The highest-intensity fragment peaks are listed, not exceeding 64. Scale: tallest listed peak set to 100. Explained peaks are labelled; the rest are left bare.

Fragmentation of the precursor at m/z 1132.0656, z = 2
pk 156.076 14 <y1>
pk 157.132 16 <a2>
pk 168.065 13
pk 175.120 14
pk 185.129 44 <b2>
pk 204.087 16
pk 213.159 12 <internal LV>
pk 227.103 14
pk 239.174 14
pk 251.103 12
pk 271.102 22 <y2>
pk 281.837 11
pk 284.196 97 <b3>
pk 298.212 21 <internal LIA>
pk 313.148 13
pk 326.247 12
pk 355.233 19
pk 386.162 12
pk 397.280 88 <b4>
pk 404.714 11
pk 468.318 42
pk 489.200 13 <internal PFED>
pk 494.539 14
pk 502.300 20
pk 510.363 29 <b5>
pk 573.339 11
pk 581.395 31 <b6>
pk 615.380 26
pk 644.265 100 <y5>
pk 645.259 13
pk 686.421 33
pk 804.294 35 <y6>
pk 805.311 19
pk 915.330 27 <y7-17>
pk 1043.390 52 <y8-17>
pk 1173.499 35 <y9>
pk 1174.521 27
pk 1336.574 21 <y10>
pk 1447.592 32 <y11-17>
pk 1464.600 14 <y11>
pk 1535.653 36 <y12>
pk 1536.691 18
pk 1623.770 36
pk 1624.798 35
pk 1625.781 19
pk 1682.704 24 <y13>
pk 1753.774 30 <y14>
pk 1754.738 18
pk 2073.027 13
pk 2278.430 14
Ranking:
* ALVLIAFAQYLQQC[Carbamidomethyl]PFEDH: 99%
Elemental formula: C105H155N25O29S | Calculated mass: 2262.1143 Da | Intensity explained: 60% | Bonds covered: 13 of 18 | Source protein: Albumin (ALB, P02768) | Specificity: one end was not made by the enzyme | Order taken from the database: A1-L2, L11-Q13, P15-E17

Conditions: The biological material was derived from Homo sapiens. Experimental condition: material: wound fluid; clinical group: fingertip amputation wound; treatment: silicone finger cap. The sample was digested using trypsin. Which instrument? Q Exactive HF.